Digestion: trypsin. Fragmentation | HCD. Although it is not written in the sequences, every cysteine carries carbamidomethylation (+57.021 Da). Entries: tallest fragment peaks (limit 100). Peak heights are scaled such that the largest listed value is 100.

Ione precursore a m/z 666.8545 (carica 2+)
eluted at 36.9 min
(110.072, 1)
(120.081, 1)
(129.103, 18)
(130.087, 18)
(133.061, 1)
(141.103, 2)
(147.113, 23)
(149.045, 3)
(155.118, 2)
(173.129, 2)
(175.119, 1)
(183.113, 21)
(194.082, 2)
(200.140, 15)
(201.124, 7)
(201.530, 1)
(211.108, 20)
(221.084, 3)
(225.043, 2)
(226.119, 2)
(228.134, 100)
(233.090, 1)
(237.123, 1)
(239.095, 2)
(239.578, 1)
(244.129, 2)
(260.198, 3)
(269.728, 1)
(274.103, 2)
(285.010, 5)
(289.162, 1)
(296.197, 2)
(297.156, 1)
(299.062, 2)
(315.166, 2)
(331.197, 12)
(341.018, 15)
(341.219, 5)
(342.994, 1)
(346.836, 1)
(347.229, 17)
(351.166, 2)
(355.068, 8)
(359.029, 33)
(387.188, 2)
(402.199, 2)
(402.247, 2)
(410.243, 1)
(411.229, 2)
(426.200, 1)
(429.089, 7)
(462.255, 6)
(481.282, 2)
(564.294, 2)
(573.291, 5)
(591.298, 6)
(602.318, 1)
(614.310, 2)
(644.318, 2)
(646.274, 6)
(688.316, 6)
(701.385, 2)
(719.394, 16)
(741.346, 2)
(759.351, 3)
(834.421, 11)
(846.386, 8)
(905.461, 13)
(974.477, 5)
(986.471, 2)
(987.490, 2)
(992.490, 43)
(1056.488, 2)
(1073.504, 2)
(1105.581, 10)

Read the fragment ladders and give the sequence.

Precursor at m/z 666.8545 and 2+, hence neutral mass 1331.694 Da.

y ladder (C-terminus first), start = water + proton (19.018):
y1 147.113: +128.095 = K
y2 260.198: +113.085 = L/I
y3 347.229: +87.031 = S
y4 462.255: +115.026 = tentatively D
y5 591.298: +129.043 = E
y6 719.394: +128.096 = K
y7 834.421: +115.027 = D
y8 905.461: +71.040 = A
y9 992.490: +87.029 = S
y10 1105.581: +113.091 = L/I
Spacing between the final y ion and MH+: 227.12 = a gap consistent with A + R, or L/I + N, or Q + V

b fragments, read from the N-terminus, starting with one proton (1.007):
b2 228.134: +227.127 = a gap consistent with A + R, or L/I + N, or Q + V
b3 341.219: +113.085 = L/I
b 614.310: +273.091 = an open gap
b 986.471: +372.161 = tentatively W + W
b 1073.504: +87.033 = S
Subtracting water and the last b ion from MH+: 241.19 = a gap consistent with K + L/I

From these steps alone: <227.127>LSADKE<115.026>SLK. Mass does not tell L from I, so L stands for either.

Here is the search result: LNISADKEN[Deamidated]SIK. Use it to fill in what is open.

LN weighs 227.127, for the gap of 227.127.
N[Deamidated] weighs 115.027, for the gap of 115.026.
The whole peptide comes to 1331.693 Da, against 1331.694 measured.

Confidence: 99%
Peaks accounted for:
* 129.103 = y1-H2O
* 130.087 = y1-NH3
* 147.113 = y1
* 173.129 = internal-IS-CO
* 183.113 = internal-IS-H2O
* 200.140 = a2
* 201.124 = internal-IS
* 211.108 = b2-NH3
* 228.134 = b2
* 244.129 = internal-DK
* 260.198 = y2
* 274.103 = internal-SAD
* 297.156 = internal-NIS-H2O
* 315.166 = internal-NIS
* 341.219 = b3
* 347.229 = y3
* 387.188 = internal-ISAD
* 402.199 = internal-SADK
* 410.243 = b4-H2O
* 411.229 = b4-NH3
* 462.255 = y4
* 481.282 = b5-H2O
* 573.291 = y5-H2O
* 591.298 = y5
* 614.310 = b6
* 701.385 = y6-H2O
* 719.394 = y6
* 834.421 = y7
* 905.461 = y8
* 974.477 = y9-H2O
* 986.471 = b9
* 992.490 = y9
* 1056.488 = b10-NH3
* 1073.504 = b10
* 1105.581 = y10